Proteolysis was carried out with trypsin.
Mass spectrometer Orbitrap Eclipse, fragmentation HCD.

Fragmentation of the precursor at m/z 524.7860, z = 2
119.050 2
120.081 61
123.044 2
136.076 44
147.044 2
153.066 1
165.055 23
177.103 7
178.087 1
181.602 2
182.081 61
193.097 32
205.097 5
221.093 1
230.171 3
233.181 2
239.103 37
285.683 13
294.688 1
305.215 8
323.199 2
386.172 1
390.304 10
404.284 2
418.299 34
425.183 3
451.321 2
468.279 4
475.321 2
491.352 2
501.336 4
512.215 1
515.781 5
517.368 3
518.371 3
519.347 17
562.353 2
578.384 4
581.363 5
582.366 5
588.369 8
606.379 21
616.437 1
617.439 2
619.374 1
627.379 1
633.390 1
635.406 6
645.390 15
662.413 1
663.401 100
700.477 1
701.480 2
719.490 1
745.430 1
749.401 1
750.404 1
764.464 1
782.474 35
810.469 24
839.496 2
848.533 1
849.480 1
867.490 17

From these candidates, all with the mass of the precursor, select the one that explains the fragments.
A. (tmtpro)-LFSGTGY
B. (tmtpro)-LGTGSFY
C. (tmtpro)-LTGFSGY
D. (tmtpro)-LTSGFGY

The answer is D. b and y ions matched to peaks: 5 for A, 5 for B, 6 for C and 9 for D.

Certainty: very high
Explained peaks: F immonium = 120.081 | Y immonium = 136.076 | int GF-CO = 177.103 | y1 = 182.081 | int GF = 205.097 | y2-H2O = 221.093 | y2 = 239.103 | cleaved tag = 305.215 | y3 = 386.172 | a1 = 390.304 | b1 = 418.299 | y4-H2O = 425.183 | a2 = 491.352 | b2-H2O = 501.336 | y5-H2O = 512.215 | prec-H2O^2 = 515.781 | b2 = 519.347 | a3 = 578.384 | b3-H2O = 588.369 | b3 = 606.379 | a4 = 635.406 | b4-H2O = 645.390 | b4 = 663.401 | a5 = 782.474 | b5 = 810.469 | a6 = 839.496 | b6-H2O = 849.480 | b6 = 867.490